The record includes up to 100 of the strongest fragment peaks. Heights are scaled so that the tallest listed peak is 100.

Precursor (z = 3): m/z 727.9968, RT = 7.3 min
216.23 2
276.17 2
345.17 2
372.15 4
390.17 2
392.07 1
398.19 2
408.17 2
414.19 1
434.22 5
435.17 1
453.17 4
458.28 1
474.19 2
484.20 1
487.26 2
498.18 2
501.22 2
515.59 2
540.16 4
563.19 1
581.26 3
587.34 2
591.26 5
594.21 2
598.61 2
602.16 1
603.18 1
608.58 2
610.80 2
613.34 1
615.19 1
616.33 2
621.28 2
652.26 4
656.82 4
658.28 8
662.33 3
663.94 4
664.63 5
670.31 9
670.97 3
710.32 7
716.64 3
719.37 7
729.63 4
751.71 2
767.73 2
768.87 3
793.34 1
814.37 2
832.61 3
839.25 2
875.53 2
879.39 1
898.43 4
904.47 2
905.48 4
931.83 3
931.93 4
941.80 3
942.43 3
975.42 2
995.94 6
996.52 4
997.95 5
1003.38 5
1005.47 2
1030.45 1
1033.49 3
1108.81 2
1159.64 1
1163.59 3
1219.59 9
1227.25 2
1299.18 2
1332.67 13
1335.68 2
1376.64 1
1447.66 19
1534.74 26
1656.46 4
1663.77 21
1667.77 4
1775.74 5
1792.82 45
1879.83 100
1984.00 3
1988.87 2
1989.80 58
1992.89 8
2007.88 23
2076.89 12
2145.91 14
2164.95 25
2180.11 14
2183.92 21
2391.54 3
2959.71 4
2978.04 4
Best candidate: SSQSEESDLGEEGKKRESEA
Confidence in the match: 0.99
Error: +0.8 ppm
Share of listed intensity explained: 41%
Backbone bonds with an ion: 10 of 19
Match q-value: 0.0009
Taxon: Mus musculus
Order not fixed by the main ion series: S7-D8, G10-E12, G13-K14, K15-R16, E17-A20
Interpreted peaks:
mz,ion
372.15,b(4)-H2O
390.17,b(4)
435.17,y(4)
719.37,y(6)
904.47,y(8)
931.93,y(17)-NH3++
995.94,y(18)-NH3++
1003.38,b(10)-NH3
1219.59,y(11)
1332.67,y(12)
1534.74,y(14)
1663.77,y(15)
1792.82,y(16)
1879.83,y(17)
2007.88,y(18)

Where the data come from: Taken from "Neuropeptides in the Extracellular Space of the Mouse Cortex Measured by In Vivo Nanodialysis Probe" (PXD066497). Taxon: Mus musculus. These are peptides measured without any protease digest. The experiment used timsTOF Pro as its mass spectrometer.